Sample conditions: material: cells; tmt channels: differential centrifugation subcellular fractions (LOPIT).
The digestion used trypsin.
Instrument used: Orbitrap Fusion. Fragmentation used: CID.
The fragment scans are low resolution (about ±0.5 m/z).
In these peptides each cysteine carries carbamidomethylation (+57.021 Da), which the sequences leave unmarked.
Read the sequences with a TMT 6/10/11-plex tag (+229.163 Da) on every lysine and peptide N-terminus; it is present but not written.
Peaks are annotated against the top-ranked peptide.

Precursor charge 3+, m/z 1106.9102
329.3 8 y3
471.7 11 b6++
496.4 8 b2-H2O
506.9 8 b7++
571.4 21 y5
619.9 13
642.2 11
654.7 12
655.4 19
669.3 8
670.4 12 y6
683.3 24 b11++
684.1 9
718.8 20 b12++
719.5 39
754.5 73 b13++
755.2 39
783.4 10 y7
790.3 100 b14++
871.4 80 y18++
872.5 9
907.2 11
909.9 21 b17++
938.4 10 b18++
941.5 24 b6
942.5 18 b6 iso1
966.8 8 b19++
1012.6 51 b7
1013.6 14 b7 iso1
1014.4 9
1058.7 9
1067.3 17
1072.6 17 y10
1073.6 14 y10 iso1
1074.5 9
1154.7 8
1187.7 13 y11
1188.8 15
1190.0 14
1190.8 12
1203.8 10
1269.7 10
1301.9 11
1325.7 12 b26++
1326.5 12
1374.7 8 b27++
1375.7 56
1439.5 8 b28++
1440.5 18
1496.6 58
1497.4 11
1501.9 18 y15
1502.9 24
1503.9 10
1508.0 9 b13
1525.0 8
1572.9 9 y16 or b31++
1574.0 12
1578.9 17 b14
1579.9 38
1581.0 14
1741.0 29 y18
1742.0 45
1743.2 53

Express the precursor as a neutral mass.
In daltons, 3317.709, from (m/z − 1.00728) × 3.

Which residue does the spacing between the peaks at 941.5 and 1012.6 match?
Here the gap is 71.1, a match for alanine (A) with its residue mass of 71.0.

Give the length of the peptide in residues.
Residues: 32.

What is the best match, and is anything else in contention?
HFQIADAPQAGAAAPAAGGSLDGTMLVEIGPR (confidence 0.99)

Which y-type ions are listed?
y3, y5, y6, y7, y10, y11, y15 and y18.